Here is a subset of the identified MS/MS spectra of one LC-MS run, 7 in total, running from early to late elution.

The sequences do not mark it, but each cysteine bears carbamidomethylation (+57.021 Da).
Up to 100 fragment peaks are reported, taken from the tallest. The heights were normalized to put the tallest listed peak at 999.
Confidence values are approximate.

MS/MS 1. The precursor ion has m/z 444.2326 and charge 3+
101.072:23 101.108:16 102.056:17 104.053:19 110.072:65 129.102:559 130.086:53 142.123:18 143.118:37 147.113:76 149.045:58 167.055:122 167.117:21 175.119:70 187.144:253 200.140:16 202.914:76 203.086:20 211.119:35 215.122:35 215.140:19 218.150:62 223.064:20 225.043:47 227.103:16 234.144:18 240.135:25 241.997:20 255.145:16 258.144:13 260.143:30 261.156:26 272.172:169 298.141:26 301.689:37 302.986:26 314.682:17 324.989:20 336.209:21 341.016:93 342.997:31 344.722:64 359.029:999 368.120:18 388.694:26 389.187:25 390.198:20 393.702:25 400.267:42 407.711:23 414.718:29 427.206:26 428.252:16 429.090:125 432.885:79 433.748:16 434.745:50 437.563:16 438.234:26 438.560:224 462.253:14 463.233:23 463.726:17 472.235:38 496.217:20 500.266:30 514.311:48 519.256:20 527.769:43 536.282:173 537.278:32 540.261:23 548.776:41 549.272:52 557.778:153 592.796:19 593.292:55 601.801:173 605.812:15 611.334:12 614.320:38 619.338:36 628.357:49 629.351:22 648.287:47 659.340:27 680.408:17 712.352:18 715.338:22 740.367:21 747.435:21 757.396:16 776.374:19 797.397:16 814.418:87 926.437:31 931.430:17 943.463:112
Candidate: KMKEGENNKPR
Estimated probability: 90%
Chemical formula: C54H95N19O18S
Precursor mass error: -4.8 ppm
Intensity explained: 28%
Species: Homo sapiens
Observed mass: 1329.676 Da
Fragment ions: 438.560 (precursor-NH3³⁺), 536.282 (y9²⁺), 601.801 (y10²⁺), 272.172 (y2), 943.463 (y8), 814.418 (y7), 175.119 (y1), 593.292 (y10-NH3²⁺), 628.357 (y5), 514.311 (y4), 527.769 (y9-NH3²⁺), 400.267 (y3), 472.235 (y8²⁺), 926.437 (y8-NH3), 260.143 (b2), 438.234 (precursor-H2O³⁺), 389.187 (MKE internal), 463.233 (y8-H2O²⁺), 407.711 (y7²⁺), 740.367 (y6-NH3), 104.053 (imm. M), 592.796 (y10-H2O²⁺), 931.430 (b8), 102.056 (imm. E), 314.682 (y5²⁺), 101.108 (a1), 797.397 (y7-NH3), 255.145 (y2-NH3), 757.396 (y6)

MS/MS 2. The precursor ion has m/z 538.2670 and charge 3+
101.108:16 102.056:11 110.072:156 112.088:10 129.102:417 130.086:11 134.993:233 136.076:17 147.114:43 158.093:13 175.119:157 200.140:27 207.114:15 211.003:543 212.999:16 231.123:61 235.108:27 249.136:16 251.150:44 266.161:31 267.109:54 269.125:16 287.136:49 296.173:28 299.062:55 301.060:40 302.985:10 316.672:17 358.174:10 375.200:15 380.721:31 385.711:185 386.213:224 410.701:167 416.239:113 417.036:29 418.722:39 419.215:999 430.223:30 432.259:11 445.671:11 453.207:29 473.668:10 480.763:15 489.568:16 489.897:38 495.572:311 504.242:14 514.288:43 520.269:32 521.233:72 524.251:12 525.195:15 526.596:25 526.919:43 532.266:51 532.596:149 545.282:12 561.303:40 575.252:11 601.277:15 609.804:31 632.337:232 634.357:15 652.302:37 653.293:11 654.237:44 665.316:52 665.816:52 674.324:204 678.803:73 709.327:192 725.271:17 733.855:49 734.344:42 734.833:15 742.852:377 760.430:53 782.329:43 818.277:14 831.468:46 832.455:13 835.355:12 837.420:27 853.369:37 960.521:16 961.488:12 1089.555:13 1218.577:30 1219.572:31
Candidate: KHEEEEAKAEREK
Estimated probability: 90%
Chemical formula: C66H109N21O26
Precursor mass error: -3.8 ppm
Intensity explained: 42%
Species: Homo sapiens
Observed mass: 1611.779 Da
Fragment ions: 129.102 (y1-H2O), 742.852 (y12²⁺), 495.572 (y12³⁺), 632.337 (y5), 674.324 (y11²⁺), 110.072 (imm. H), 532.596 (precursor-NH3³⁺), 416.239 (y7²⁺), 760.430 (y6), 665.816 (y11-NH3²⁺), 665.316 (y11-H2O²⁺), 532.266 (precursor-H2O³⁺), 733.855 (b12²⁺), 831.468 (y7), 147.114 (y1), 782.329 (b6), 734.344 (y12-NH3²⁺), 561.303 (y4), 853.369 (b7), 1219.572 (y10 13C), 609.804 (y10²⁺), 266.161 (b2), 380.721 (y6²⁺), 1218.577 (y10), 316.672 (y5²⁺), 249.136 (b2-NH3), 101.108 (a1), 960.521 (y8), 525.195 (HEEE internal), 480.763 (y8²⁺), 1089.555 (y9), 835.355 (b7-H2O), 524.251 (b4), 545.282 (y9²⁺), 102.056 (imm. E), 653.293 (b5), 130.086 (y1-NH3), 432.259 (y3), 112.088 (imm. R-NH3)

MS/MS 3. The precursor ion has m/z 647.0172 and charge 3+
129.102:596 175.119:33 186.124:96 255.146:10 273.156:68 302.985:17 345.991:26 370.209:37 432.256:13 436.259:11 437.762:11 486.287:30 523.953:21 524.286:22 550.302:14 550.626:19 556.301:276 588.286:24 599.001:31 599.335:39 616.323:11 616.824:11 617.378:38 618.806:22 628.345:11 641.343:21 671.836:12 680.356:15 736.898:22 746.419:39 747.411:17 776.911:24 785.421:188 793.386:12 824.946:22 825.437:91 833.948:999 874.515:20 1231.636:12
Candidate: SGKPPLQNNEKEGKKER
Estimated probability: 99%
Chemical formula: C81H139N27O28
Precursor mass error: +0.8 ppm
Intensity explained: 73%
Species: Homo sapiens
Observed mass: 1938.030 Da
Fragment ions: 833.948 (y14²⁺), 556.301 (y14³⁺), 785.421 (y13²⁺), 186.124 (GK internal), 825.437 (y14-NH3²⁺), 273.156 (b3), 599.335 (y15³⁺ 13C), 746.419 (y6), 617.378 (y5), 370.209 (b4), 175.119 (y1), 599.001 (y15³⁺), 776.911 (y13-NH3²⁺), 736.898 (y12²⁺), 824.946 (y14-H2O²⁺), 641.343 (precursor-NH3³⁺), 874.515 (y7), 680.356 (y11²⁺), 550.302 (y9-H2O²⁺), 432.256 (y3), 1231.636 (y10), 671.836 (y11-NH3²⁺), 616.824 (y10²⁺ 13C), 616.323 (y10²⁺), 436.259 (PPLQ internal), 437.762 (y7²⁺), 255.146 (b3-H2O)

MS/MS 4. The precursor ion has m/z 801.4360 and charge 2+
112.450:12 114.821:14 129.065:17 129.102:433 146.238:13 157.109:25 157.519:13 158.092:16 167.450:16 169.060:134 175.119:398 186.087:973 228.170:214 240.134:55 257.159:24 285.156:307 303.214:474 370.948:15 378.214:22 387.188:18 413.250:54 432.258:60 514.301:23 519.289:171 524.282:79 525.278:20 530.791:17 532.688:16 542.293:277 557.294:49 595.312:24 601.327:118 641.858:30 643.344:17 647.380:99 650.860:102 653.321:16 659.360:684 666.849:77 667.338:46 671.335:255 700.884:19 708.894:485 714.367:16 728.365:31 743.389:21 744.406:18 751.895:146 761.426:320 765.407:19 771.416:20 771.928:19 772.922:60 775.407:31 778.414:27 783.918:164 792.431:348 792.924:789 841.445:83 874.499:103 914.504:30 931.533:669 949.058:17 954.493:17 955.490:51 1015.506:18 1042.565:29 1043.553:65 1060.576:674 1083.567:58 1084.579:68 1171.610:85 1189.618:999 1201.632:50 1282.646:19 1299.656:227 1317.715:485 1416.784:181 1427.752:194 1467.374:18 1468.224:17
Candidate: GQVKEEGINKSEKR
Estimated probability: 99%
Chemical formula: C66H116N22O24
Precursor mass error: +2.6 ppm
Intensity explained: 84%
Species: Homo sapiens
Observed mass: 1600.857 Da
Fragment ions: 1189.618 (y10), 186.087 (b2), 792.924 (precursor-NH3²⁺), 659.360 (y11²⁺), 1060.576 (y9), 931.533 (y8), 708.894 (y12²⁺), 1317.715 (y11), 303.214 (y2), 175.119 (y1), 792.431 (precursor-H2O²⁺), 761.426 (y6), 285.156 (b3), 542.293 (b5), 671.335 (b6), 1299.656 (b12), 228.170 (VK internal), 1427.752 (b13), 1416.784 (y12), 519.289 (y4), 169.060 (b2-NH3), 647.380 (y5), 1171.610 (y10-H2O), 841.445 (b8), 524.282 (b5-H2O), 1043.553 (y9-NH3), 772.922 (y13²⁺), 432.258 (y3), 413.250 (b4), 955.490 (b9), 728.365 (b7), 914.504 (y8-NH3), 1042.565 (y9-H2O), 157.109 (y1-H2O), 257.159 (a3), 595.312 (y10²⁺), 514.301 (a5), 387.188 (KEE internal), 744.406 (y6-NH3), 643.344 (a6), 530.791 (y9²⁺), 158.092 (a2), 653.321 (b6-H2O)

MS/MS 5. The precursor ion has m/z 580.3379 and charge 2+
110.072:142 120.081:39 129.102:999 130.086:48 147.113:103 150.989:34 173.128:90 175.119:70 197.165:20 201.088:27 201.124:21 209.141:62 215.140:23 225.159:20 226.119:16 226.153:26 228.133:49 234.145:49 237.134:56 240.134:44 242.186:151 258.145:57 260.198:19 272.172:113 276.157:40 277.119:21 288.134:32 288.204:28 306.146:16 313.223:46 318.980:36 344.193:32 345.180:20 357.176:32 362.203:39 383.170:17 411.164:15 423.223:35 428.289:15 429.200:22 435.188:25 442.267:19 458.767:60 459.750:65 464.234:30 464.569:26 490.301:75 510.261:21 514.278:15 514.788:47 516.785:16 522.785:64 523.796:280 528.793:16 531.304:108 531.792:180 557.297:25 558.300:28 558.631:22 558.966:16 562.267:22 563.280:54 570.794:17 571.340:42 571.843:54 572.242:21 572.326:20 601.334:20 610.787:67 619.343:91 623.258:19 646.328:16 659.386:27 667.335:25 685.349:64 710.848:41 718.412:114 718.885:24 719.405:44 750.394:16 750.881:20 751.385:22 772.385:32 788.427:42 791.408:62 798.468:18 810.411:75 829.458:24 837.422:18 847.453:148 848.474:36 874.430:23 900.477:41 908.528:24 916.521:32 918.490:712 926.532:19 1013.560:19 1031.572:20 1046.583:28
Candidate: LKAEVEKQSK
Estimated probability: 99%
Chemical formula: C50H90N14O17
Precursor mass error: +0.4 ppm
Intensity explained: 55%
Species: Homo sapiens
Observed mass: 1158.661 Da
Fragment ions: 129.102 (y1-H2O), 918.490 (y8), 523.796 (y9²⁺), 242.186 (b2), 847.453 (y7), 718.412 (y6), 147.113 (y1), 619.343 (y5), 490.301 (y4), 459.750 (y8²⁺), 571.843 (precursor-H2O²⁺ 13C), 234.145 (y2), 130.086 (y1-NH3), 514.788 (y9-H2O²⁺), 313.223 (b3), 571.340 (precursor-H2O²⁺), 900.477 (y8-H2O), 362.203 (y3), 344.193 (y3-H2O), 1046.583 (y9), 908.528 (b8-H2O), 429.200 (AEVE internal), 225.159 (b2-NH3), 601.334 (y5-H2O), 345.180 (y3-NH3), 442.267 (b4), 1013.560 (b9), 926.532 (b8), 798.468 (b7)

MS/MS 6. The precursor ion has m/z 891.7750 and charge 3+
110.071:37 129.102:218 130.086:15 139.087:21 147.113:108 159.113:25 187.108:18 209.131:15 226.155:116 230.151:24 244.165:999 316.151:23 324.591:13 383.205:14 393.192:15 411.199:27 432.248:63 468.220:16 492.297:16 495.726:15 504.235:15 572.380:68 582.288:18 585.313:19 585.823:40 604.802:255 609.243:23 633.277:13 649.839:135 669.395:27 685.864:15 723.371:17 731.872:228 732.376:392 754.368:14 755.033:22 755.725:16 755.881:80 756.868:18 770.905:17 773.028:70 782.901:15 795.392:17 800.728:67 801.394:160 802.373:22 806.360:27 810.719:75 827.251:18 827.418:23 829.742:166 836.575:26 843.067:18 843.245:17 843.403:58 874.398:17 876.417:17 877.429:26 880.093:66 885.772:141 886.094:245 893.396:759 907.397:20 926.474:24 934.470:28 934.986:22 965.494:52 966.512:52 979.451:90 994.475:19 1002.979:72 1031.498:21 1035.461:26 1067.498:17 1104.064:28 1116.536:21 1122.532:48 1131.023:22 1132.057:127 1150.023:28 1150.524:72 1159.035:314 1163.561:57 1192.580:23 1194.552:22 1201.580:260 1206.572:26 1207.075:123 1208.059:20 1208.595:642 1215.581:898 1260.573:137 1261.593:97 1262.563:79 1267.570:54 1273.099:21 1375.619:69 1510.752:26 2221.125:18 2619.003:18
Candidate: SVSHGSNHTQKPDEQRSEPSAGIPK
Estimated probability: 99%
Chemical formula: C110H177N37O41
Precursor mass error: +4.8 ppm
Intensity explained: 48%
Species: Homo sapiens
Observed mass: 2672.303 Da
Fragment ions: 244.165 (y2), 1215.581 (b23²⁺), 1159.035 (b22²⁺), 886.094 (precursor-NH3³⁺), 129.102 (y1-H2O), 829.742 (y23³⁺), 885.772 (precursor-H2O³⁺), 649.839 (y12²⁺), 1132.057 (y21²⁺), 1207.075 (b23-NH3²⁺), 226.155 (y2-H2O), 147.113 (y1), 755.881 (y14²⁺), 1150.524 (b22-NH3²⁺), 1375.619 (b13), 800.728 (y22³⁺), 1163.561 (b11), 110.071 (imm. H), 934.470 (y17²⁺), 1150.023 (b22-H2O²⁺), 806.360 (b8), 669.395 (y7), 411.199 (b4), 1206.572 (b23-H2O²⁺), 1035.461 (b10), 1510.752 (y14), 159.113 (a2), 907.397 (b9), 585.313 (y11²⁺), 582.288 (b11²⁺), 187.108 (b2), 468.220 (b5), 393.192 (b4-H2O), 130.086 (y1-NH3), 383.205 (a4)

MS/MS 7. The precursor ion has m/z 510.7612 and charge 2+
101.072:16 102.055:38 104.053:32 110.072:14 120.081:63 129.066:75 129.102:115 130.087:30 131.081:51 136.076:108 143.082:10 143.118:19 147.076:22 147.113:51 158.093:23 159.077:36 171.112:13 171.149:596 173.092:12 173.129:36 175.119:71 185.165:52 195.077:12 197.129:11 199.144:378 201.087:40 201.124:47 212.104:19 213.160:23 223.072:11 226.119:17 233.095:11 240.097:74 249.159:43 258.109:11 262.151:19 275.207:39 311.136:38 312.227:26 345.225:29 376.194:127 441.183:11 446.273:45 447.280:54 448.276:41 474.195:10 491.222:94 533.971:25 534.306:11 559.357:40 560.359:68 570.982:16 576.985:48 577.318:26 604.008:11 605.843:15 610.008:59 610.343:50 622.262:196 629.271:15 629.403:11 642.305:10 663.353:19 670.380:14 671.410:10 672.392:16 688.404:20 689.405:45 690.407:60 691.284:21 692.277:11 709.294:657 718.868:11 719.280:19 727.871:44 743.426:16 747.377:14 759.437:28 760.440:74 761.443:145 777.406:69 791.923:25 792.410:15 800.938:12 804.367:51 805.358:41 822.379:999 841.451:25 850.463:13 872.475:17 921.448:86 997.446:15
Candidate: VVLSMDNSR
Estimated probability: 99%
Chemical formula: C41H73N13O15S
Precursor mass error: +0.8 ppm
Intensity explained: 61%
Observed mass: 1019.508 Da
Fragment ions: 822.379 (y7), 709.294 (y6), 171.149 (a2), 199.144 (b2), 622.262 (y5), 376.194 (y3), 491.222 (y4), 921.448 (y8), 175.119 (y1), 185.165 (VL-CO internal), 804.367 (y7-H2O), 201.124 (LS internal), 805.358 (y7-NH3), 173.129 (LS-CO internal), 104.053 (imm. M), 312.227 (b3), 213.160 (VL internal), 158.093 (y1-NH3), 691.284 (y6-H2O), 262.151 (y2), 474.195 (y4-NH3)

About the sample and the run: The origin of the sample is Homo sapiens. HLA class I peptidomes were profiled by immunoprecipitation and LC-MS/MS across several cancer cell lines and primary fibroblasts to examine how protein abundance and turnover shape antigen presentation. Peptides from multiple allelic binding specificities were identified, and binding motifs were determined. Recorded for this sample: strain: HCC1937; material: cells; extract: HLA class I bound peptides (immunoprecipitation); method: Q Exactive. Fragmentation mode: HCD.